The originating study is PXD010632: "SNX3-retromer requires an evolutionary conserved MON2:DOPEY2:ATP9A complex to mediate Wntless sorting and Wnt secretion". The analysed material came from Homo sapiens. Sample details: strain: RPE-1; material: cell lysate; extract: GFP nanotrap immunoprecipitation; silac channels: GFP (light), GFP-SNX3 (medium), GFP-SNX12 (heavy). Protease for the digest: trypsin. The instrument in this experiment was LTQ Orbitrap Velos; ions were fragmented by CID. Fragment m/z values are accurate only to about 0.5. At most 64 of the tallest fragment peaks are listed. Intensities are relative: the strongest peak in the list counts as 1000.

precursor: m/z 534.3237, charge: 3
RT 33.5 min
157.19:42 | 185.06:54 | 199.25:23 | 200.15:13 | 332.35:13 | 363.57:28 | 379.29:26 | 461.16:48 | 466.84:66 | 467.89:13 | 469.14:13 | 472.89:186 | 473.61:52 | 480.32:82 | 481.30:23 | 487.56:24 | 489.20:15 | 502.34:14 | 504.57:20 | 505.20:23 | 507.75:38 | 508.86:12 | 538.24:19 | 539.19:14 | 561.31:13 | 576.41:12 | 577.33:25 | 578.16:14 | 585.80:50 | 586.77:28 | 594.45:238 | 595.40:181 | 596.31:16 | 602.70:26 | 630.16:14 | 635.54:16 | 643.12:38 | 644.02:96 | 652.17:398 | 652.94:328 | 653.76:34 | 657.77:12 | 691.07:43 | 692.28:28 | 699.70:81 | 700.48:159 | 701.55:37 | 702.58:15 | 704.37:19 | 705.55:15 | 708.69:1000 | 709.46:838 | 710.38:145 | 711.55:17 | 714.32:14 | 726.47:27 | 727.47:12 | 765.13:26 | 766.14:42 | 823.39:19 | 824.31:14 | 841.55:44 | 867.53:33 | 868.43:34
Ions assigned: 708.69 -> y12(2+) | 652.17 -> y11(2+) | 594.45 -> y5 | 480.32 -> y4 | 185.06 -> b2 | 841.55 -> y7 | 157.19 -> a2 | 726.47 -> y6 | 379.29 -> y3 | 577.33 -> y5-NH3 | 487.56 -> y8(2+) | 481.30 -> y4 iso1 | 727.47 -> y6 iso1
Potential peptides: {"ALLDNTK[Label:2H(4)]DK[Label:2H(4)]NTVVR[Label:13C(6)]": "firm, 99%"}
Formula: C61[13C]6H111[2H]8N21O23
Protein match: Stalled ribosome sensor GCN1 (GCN1, Q92616)
Protein positions: 2596-2609
Species: Homo sapiens
Order taken from the database: A1-L2, D4-T6, V12-R14